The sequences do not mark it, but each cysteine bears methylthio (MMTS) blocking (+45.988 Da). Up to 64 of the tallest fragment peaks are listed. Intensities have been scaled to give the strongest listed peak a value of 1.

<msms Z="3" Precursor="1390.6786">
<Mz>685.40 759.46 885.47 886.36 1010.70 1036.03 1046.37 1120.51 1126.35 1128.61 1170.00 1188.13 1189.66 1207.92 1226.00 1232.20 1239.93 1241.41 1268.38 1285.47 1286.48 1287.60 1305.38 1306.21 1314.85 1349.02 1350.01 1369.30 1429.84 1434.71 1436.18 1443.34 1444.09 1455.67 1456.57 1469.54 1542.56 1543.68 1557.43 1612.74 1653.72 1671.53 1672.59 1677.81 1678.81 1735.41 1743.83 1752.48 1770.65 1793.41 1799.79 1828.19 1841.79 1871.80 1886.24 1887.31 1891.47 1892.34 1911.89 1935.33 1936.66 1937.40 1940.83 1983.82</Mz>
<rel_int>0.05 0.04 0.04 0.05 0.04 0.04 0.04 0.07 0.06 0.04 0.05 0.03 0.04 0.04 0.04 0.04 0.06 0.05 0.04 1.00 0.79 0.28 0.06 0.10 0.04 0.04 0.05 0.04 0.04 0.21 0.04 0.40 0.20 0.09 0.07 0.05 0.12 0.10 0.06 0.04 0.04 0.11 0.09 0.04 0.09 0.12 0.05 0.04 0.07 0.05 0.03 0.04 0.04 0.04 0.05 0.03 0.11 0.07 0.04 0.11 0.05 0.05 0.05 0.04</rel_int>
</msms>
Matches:
* IYLPVDFVTADKFSEDAATGSATVESGIPEGWMGLDVGPK - 90%
Calculated monoisotopic mass: 4169.0191 Da | Error: -1.2 ppm | Intensity explained: 54% | From protein: Phosphoglycerate kinase (BEMITA_LOCUS3246, A0A7S5HFZ0) | Species: Bemisia tabaci | Neutral mass: 4169.014 Da
Assigned peaks:
ion	m/z
y7	685.40
y12	1285.47
y12 13C	1286.48
b28²⁺	1443.34
y14	1455.67
y14 13C	1456.57
y15	1542.56
y15 13C	1543.68
y16-H2O	1653.72
y16	1671.53
y16 13C	1672.59
b32²⁺	1677.81
y34²⁺	1735.41
y17	1770.65
b35²⁺	1828.19
y18	1871.80
b17	1911.89
b37²⁺	1935.33

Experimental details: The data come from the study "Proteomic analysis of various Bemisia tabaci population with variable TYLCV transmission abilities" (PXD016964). Sample: Bemisia tabaci. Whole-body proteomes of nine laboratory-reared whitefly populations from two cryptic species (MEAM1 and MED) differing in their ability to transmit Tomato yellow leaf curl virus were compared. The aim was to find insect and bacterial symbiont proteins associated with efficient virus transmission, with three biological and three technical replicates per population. Enzymatic digestion was performed using trypsin. Mass spectrometer: LTQ Orbitrap Velos. Fragment tolerance: 0.5 m/z.